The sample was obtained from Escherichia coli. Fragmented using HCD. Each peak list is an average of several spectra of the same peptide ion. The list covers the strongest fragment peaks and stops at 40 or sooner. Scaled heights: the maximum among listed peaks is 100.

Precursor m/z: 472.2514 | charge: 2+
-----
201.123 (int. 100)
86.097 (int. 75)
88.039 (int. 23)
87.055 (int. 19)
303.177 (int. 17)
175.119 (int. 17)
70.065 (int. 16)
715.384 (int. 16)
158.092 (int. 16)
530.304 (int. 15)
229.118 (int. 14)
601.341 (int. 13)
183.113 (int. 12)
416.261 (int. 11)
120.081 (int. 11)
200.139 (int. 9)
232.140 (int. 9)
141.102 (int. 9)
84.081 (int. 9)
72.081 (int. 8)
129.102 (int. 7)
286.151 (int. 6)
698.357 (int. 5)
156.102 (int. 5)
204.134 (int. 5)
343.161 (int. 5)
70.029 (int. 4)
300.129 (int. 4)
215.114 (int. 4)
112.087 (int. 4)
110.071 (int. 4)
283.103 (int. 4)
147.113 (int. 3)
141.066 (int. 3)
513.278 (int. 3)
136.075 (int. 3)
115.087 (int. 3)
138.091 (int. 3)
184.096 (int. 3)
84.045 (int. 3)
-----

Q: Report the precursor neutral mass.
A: With 1.00728 as the proton mass, (m/z − 1.00728) × 2 = 942.488 Da.

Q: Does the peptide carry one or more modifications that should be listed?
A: Yes - deamidation on N1.

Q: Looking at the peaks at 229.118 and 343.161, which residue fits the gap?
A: The gap comes to 114.043. The residue that fits is asparagine (N), residue mass 114.043.

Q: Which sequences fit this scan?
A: N[Deamidated]LNANIAGR
P(correct): 99%

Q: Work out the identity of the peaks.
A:
86.097: imm. L/I
87.055: imm. N
88.039: a1
112.087: imm. R-NH3
158.092: y1-NH3
175.119: y1
201.123: a2
215.114: y2-NH3
229.118: b2
232.140: y2
286.151: y3-NH3
300.129: NAN internal
303.177: y3
343.161: b3
416.261: y4
513.278: y5-NH3
530.304: y5
601.341: y6
698.357: y7-NH3
715.384: y7

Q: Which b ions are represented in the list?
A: b2 and b3.

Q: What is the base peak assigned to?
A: The peak at m/z 201.123 comes from a2, that is, the first 2 residues (NL), charge 1+, minus CO.

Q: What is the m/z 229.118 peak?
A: The peak at m/z 229.118 comes from b2, that is, the first 2 residues (NL), charge 1+.